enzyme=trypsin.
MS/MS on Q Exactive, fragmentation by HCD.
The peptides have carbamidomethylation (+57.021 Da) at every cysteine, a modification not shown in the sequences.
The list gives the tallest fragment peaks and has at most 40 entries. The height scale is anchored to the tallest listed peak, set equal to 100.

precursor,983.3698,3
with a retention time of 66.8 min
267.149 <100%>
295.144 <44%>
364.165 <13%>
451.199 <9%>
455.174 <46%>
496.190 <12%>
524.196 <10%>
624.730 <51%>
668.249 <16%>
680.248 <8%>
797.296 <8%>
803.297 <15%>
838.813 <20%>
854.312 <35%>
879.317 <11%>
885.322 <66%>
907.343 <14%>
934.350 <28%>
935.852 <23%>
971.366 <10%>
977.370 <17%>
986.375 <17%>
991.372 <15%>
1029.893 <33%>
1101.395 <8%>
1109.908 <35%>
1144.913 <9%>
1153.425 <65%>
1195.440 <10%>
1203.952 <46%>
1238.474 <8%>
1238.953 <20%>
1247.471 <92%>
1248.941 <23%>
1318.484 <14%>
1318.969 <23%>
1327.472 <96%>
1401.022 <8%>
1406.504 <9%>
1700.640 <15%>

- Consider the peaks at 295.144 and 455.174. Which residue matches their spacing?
  That is a gap of 160.030, so it matches cysteine (C) with carbamidomethylation (residue mass 160.031).

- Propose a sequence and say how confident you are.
  FFCSTSCSTGHANNEPCHGEGSCGCK
Estimated confidence: high

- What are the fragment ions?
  [(364.165, "y3"), (524.196, "y4"), (668.249, "y6"), (797.296, "y7"), (854.312, "y8"), (991.372, "y9"), (496.190, "y9^2+"), (624.730, "y11^2+"), (803.297, "y14^2+"), (838.813, "y15^2+"), (907.343, "y16^2+"), (935.852, "y17^2+"), (986.375, "y18^2+"), (1029.893, "y19^2+"), (1109.908, "y20^2+"), (1153.425, "y21^2+"), (1203.952, "y22^2+"), (1247.471, "y23^2+"), (1327.472, "y24^2+"), (885.322, "y24^3+"), (1401.022, "y25^2+"), (934.350, "y25^3+"), (295.144, "b2"), (455.174, "b3"), (1700.640, "b15"), (680.248, "y12-H2O^2+"), (1101.395, "y20-NH3^2+"), (1144.913, "y21-NH3^2+"), (1195.440, "y22-NH3^2+"), (1238.953, "y23-NH3^2+"), (1318.484, "y24-H2O^2+"), (1318.969, "y24-NH3^2+"), (267.149, "a2"), (977.370, "precursor-H2O^3+")]